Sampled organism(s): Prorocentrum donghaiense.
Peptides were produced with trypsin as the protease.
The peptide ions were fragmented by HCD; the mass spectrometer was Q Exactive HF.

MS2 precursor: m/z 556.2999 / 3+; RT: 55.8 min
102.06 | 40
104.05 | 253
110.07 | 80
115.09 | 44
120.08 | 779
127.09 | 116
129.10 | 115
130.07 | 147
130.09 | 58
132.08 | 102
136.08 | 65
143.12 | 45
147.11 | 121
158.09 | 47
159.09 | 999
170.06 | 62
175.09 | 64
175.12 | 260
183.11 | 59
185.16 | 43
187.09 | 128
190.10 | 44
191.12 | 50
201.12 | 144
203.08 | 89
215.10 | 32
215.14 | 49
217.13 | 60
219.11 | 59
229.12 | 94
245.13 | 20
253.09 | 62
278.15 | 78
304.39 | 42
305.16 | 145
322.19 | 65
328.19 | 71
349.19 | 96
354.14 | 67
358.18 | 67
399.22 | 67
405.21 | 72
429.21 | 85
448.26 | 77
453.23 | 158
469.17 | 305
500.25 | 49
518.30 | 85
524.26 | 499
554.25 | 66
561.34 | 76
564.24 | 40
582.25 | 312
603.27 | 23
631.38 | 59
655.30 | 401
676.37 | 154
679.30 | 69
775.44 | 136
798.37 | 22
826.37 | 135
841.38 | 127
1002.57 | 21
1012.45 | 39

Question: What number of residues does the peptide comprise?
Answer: It contains 16 residues.

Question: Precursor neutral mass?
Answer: M = (m/z − 1.00728) × 3 = 1665.878 Da.

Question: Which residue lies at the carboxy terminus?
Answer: Lysine, K.

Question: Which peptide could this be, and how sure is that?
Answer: EVFAAFGGIVDIVAMK
ID confidence: confident

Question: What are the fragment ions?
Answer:
mz,ion
102.06,a1
104.05,immonium M
120.08,immonium F
129.10,y1-H2O
130.09,y1-NH3
147.11,y1
201.12,a2
229.12,b2
278.15,y2
328.19,int IVD
349.19,y3
358.18,b3-H2O
399.22,int DIVA
429.21,b4-H2O
448.26,y4
500.25,b5-H2O
561.34,y5
676.37,y6
775.44,y7
1002.57,y10

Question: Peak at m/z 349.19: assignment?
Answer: The peak at m/z 349.19 is the ion y3, which here means the last 3 residues (AMK), charge 1+.

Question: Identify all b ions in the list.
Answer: b2.

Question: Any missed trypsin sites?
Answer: No missed sites.

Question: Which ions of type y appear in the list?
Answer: y1, y2, y3, y4, y5, y6, y7 and y10.